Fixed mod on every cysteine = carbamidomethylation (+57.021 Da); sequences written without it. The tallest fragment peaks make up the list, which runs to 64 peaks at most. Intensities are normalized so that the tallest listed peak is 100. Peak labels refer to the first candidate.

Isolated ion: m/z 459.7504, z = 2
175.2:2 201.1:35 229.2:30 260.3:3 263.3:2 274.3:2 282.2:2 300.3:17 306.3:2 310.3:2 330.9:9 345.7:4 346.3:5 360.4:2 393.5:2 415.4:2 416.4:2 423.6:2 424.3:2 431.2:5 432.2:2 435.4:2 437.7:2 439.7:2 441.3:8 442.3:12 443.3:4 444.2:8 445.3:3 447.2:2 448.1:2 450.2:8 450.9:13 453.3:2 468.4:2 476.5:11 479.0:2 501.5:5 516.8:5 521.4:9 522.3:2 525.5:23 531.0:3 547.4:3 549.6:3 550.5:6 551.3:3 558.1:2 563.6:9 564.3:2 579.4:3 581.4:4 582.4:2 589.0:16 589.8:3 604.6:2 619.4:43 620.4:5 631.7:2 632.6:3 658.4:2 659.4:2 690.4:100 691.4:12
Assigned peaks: 260.3 is y2 +LK, 619.4 is y5 +PFD, 690.4 is y6 +A, 229.2 is b2 +DI, 300.3 is b3 +A, 659.4 is b6 +PFD, 201.1 is a2, 450.9 is prec-H2O^2, 620.4 is y5 M+1, 691.4 is y6 M+1
Call: DIAPFDLK
Match confidence: probable
Elemental formula: C43H67N9O13
Precursor error: +0.5 ppm
Share of listed intensity explained: 53%
Backbone bonds with an ion: 3 of 7
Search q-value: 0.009
Measured neutral mass: 917.486 Da
Order not fixed by the main ion series: D1-I2, P4-D6, L7-K8

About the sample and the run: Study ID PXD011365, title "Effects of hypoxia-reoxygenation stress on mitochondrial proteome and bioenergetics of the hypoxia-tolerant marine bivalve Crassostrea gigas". The sample was prepared from Magallana gigas. Recorded for this sample: material: gill mitochondria; extract: phosphoprotein-enriched mitochondrial proteins. Peptides were generated by digestion with trypsin. Fragment m/z values are accurate only to about 0.5.